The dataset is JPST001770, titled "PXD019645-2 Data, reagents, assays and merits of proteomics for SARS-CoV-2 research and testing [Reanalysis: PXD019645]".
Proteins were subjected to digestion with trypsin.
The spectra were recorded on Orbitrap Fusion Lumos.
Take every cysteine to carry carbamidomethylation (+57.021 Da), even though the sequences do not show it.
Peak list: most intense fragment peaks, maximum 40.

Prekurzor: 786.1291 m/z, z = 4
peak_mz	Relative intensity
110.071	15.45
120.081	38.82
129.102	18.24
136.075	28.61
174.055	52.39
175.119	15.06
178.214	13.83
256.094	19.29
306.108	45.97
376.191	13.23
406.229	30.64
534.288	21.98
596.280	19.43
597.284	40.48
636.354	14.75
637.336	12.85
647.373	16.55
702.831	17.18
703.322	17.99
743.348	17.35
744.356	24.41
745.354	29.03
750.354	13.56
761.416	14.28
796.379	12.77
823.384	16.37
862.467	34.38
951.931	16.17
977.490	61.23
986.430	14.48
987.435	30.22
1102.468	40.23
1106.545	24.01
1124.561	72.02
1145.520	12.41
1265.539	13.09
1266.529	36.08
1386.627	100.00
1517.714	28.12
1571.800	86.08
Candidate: KGDVVHCWYTGTLQDGTVFDTNIQTSAK (probable)
PTMs: only the fixed ones; Molecular formula: C137H209N37O46S; Calculated monoisotopic mass: 3140.4873 Da; Precursor mass error: -0.0 ppm; Cleavages seen: 13 of 27; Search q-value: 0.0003; Measured neutral mass: 3140.487 Da; Order not shown by the fragments: K1-H6, W8-Y9, T10-T12, D15-V18, T25-K28
Annotated peaks:
ion	m/z
b12-H2O	1386.627
y10	1124.561
y9	977.490
immonium F	120.081
y8	862.467
y4	406.229
immonium Y	136.075
b13	1517.714
y10-H2O	1106.545
y5	534.288
y1-H2O	129.102
b12++	702.831
y6	647.373
b14++	823.384
immonium H	110.071
b6	636.354
y7	761.416
b13-H2O++	750.354
b7	796.379
b9	1145.520